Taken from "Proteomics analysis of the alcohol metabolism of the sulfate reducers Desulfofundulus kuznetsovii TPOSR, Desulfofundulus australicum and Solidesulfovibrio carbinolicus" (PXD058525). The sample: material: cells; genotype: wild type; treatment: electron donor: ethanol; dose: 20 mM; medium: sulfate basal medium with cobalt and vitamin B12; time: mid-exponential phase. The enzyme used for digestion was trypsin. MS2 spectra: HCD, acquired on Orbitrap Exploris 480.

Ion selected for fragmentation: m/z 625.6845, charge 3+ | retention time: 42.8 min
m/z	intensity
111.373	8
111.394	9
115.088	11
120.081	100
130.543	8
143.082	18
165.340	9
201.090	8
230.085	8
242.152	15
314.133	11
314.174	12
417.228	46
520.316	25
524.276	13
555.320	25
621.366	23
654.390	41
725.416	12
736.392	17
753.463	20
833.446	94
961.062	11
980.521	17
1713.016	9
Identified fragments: 520.316 (y4) | 621.366 (y5 +T) | 736.392 (y6 +D) | 833.446 (y7 +P) | 417.228 (y7^2+) | 980.521 (y8 +F) | 143.082 (b2 +AA) | 242.152 (b3 +V) | 555.320 (b6 +LEA) | 654.390 (b7 +V) | 753.463 (b8 +V) | 115.088 (a2) | 201.090 (int(EA)) | 314.174 (int(LEA)) | 524.276 (int(PDTPI)) | 120.081 (imm. F)
Interpretation: AAVLEAVVAAFPDTPIYK (0.99)
PTMs: none | Molecular formula: C89H139N19O25 | From protein: Polyribonucleotide nucleotidyltransferase (pnp, A0A4V0YQN0) | Residues: 279-296 | Observed mass: 1874.032 Da